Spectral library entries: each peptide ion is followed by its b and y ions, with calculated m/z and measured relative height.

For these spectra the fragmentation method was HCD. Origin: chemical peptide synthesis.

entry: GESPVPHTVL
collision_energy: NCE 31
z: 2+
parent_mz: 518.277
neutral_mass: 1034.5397
mz_array: [132.10, 187.07, 231.17, 274.10, 381.73, 425.25, 469.28, 470.22, 566.33, 665.40, 762.45, 849.48]
intensity_array: [19, 75, 8, 19, 18, 10, 9, 6, 100, 20, 30, 21]
ion: ["y1", "b2", "y2", "b3", "y7++", "y8++", "y4", "b5", "y5", "y6", "y7", "y8"]

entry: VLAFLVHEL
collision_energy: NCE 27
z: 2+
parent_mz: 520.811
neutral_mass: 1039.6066
mz_array: [132.10, 213.16, 261.14, 284.20, 305.68, 379.22, 398.20, 414.73, 431.27, 455.26, 471.28, 497.27, 544.35, 610.36, 643.42, 757.42, 780.48, 828.46, 909.52, 941.55]
intensity_array: [1, 54, 1, 14, 1, 2, 26, 2, 4, 1, 3, 15, 2, 17, 1, 30, 1, 100, 1, 14]
ion: ["y1", "b2", "y2", "b3", "y5++", "y6++", "y3", "y7++", "b4", "b8++", "y8++", "y4", "b5", "y5", "b6", "y6", "b7", "y7", "b8", "y8"]

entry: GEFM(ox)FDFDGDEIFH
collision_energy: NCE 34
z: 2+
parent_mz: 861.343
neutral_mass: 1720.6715
mz_array: [156.08, 187.07, 303.15, 334.14, 416.23, 481.18, 545.27, 628.24, 660.30, 717.32, 743.27, 832.35, 979.42, 1094.44, 1241.51, 1388.55]
intensity_array: [100, 28, 85, 54, 14, 15, 12, 2, 5, 28, 2, 19, 23, 25, 27, 2]
ion: ["y1", "b2", "y2", "b3", "y3", "b4", "y4", "b5", "y5", "y6", "b6", "y7", "y8", "y9", "y10", "y11"]

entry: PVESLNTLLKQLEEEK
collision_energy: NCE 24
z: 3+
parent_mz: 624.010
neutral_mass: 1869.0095
mz_array: [147.11, 197.13, 276.16, 326.17, 388.20, 405.20, 413.20, 452.24, 508.78, 526.29, 534.24, 548.32, 565.33, 612.35, 615.85, 640.33, 647.32, 668.90, 672.87, 729.41, 733.42, 741.38, 772.93, 775.38, 797.94, 837.45, 854.46, 862.46, 886.99, 903.48, 967.55, 1016.56, 1095.64, 1129.65]
intensity_array: [3, 27, 8, 7, 1, 2, 1, 2, 2, 1, 1, 1, 1, 3, 1, 1, 2, 1, 4, 4, 3, 2, 18, 4, 5, 100, 2, 1, 22, 3, 2, 2, 1, 1]
ion: ["y1", "b2", "y2", "b3", "y6++", "y3", "b4", "y7++", "y8++", "b5", "y4", "b10++", "y9++", "b11++", "y10++", "b6", "y5", "b12++", "y11++", "y12++", "b13++", "b7", "y13++", "y6", "b14++", "y14++", "b8", "b15++", "y15++", "y7", "b9", "y8", "b10", "y9"]

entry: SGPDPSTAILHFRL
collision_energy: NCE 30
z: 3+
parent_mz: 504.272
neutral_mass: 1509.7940
mz_array: [132.10, 145.06, 242.11, 286.67, 288.20, 343.21, 357.14, 399.75, 435.27, 454.19, 485.80, 529.31, 572.33, 577.84, 635.35, 683.88, 685.41, 712.39, 713.31, 798.50, 826.39, 869.54, 970.58, 1057.62, 1154.67, 1269.69]
intensity_array: [6, 7, 3, 5, 2, 4, 5, 1, 11, 2, 5, 9, 21, 100, 19, 6, 18, 1, 1, 7, 1, 6, 5, 4, 2, 1]
ion: ["y1", "b2", "b3", "y4++", "y2", "y5++", "b4", "y6++", "y3", "b5", "y8++", "y9++", "y4", "y10++", "y11++", "y12++", "y5", "y13++", "b8", "y6", "b9", "y7", "y8", "y9", "y10", "y11"]

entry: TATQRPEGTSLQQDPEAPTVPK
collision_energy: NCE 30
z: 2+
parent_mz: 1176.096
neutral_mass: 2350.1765
mz_array: [147.11, 173.09, 244.17, 343.23, 444.28, 541.33, 558.30, 612.37, 635.82, 655.35, 699.85, 757.37, 784.39, 784.40, 805.89, 838.47, 841.42, 870.41, 905.93, 942.46, 953.49, 1004.98, 1029.50, 1054.52, 1081.55, 1142.58, 1209.61, 1270.64, 1398.70, 1513.72, 1567.80, 1739.82, 1793.89, 1810.86]
intensity_array: [7, 2, 100, 12, 1, 54, 19, 19, 1, 1, 2, 9, 14, 14, 2, 68, 3, 9, 15, 5, 4, 4, 4, 4, 2, 9, 2, 10, 10, 73, 2, 10, 2, 16]
ion: ["y1", "b2", "y2", "y3", "y4", "y5", "b5", "y6", "b12++", "b6", "b13++", "b14++", "b7", "y15++", "b15++", "y8", "b8", "b16++", "b17++", "b9", "y9", "b19++", "b10", "b20++", "y10", "b11", "y11", "b12", "b13", "b14", "y15", "b16", "y17", "b17"]

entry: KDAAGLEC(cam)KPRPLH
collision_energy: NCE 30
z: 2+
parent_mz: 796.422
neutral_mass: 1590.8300
mz_array: [156.08, 244.13, 269.16, 315.17, 366.21, 386.20, 443.22, 518.77, 522.31, 556.31, 575.31, 603.82, 613.82, 619.37, 639.34, 674.86, 685.35, 718.89, 732.37, 747.46, 845.38, 907.49, 973.48, 1036.54, 1149.62, 1206.64, 1226.63, 1277.68, 1348.72, 1436.77]
intensity_array: [35, 17, 1, 15, 18, 15, 8, 3, 6, 24, 3, 10, 3, 73, 14, 100, 21, 30, 58, 17, 9, 40, 27, 40, 15, 33, 7, 12, 6, 4]
ion: ["y1", "b2", "y2", "b3", "y3", "b4", "b5", "y8++", "y4", "b6", "y9++", "y10++", "b11++", "y5", "y11++", "y12++", "b7", "b13++", "y13++", "y6", "b8", "y7", "b9", "y8", "y9", "y10", "b11", "y11", "y12", "b13"]

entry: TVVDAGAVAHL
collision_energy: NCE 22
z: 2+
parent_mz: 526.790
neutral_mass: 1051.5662
mz_array: [132.10, 201.12, 269.16, 300.19, 340.20, 415.22, 426.73, 439.27, 461.24, 476.27, 486.26, 510.30, 543.28, 567.32, 614.31, 638.36, 753.39, 784.42, 852.46, 951.53]
intensity_array: [1, 64, 3, 12, 4, 5, 15, 5, 4, 2, 5, 3, 1, 19, 1, 15, 39, 1, 100, 1]
ion: ["y1", "b2", "y2", "b3", "y3", "b4", "y9++", "y4", "b10++", "y10++", "b5", "y5", "b6", "y6", "b7", "y7", "y8", "b9", "y9", "y10"]

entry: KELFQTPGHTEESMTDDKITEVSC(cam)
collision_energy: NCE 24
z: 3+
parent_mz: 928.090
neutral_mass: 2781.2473
mz_array: [179.05, 266.08, 365.15, 371.23, 494.19, 518.30, 519.77, 570.30, 595.24, 634.82, 646.36, 699.34, 708.32, 742.85, 747.40, 808.37, 836.42, 858.90, 916.41, 951.45, 973.93, 1018.43, 1037.97, 1066.47, 1068.96, 1094.52, 1145.04, 1167.52, 1209.56, 1259.09, 1263.06, 1298.56, 1302.61, 1327.58, 1385.59, 1514.63]
intensity_array: [62, 100, 16, 6, 5, 5, 13, 12, 9, 13, 4, 29, 4, 18, 15, 16, 5, 11, 25, 9, 11, 19, 8, 10, 10, 19, 18, 16, 28, 76, 7, 7, 39, 7, 8, 8]
ion: ["y1", "y2", "y3", "b3", "y4", "b4", "b9++", "b10++", "y5", "b11++", "b5", "b12++", "y6", "b13++", "b6", "b14++", "y7", "b15++", "b16++", "y8", "b17++", "y18++", "b18++", "y9", "y19++", "b19++", "b20++", "y10", "b21++", "b22++", "y22++", "y11", "b23++", "y23++", "y12", "y13"]

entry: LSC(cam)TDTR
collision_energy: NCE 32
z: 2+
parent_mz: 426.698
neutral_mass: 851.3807
mz_array: [175.12, 201.12, 276.17, 326.64, 361.15, 391.19, 492.24, 652.27, 739.30]
intensity_array: [7, 17, 100, 9, 1, 14, 29, 70, 85]
ion: ["y1", "b2", "y2", "y5++", "b3", "y3", "y4", "y5", "y6"]

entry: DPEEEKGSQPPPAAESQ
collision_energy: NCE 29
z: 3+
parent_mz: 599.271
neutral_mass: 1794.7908
mz_array: [147.08, 213.09, 234.11, 342.13, 363.15, 471.17, 500.71, 549.24, 597.77, 600.21, 602.28, 646.29, 681.81, 699.33, 717.33, 728.31, 781.85, 796.38, 872.36, 1000.42, 1097.47, 1194.53, 1362.62]
intensity_array: [100, 13, 98, 14, 3, 13, 10, 19, 20, 14, 6, 13, 31, 12, 19, 5, 4, 11, 6, 60, 10, 2, 2]
ion: ["y1", "b2", "y2", "b3", "y3", "b4", "b9++", "b10++", "b11++", "b5", "y6", "b12++", "b13++", "y7", "b14++", "b6", "b15++", "y8", "b8", "b9", "b10", "b11", "b13"]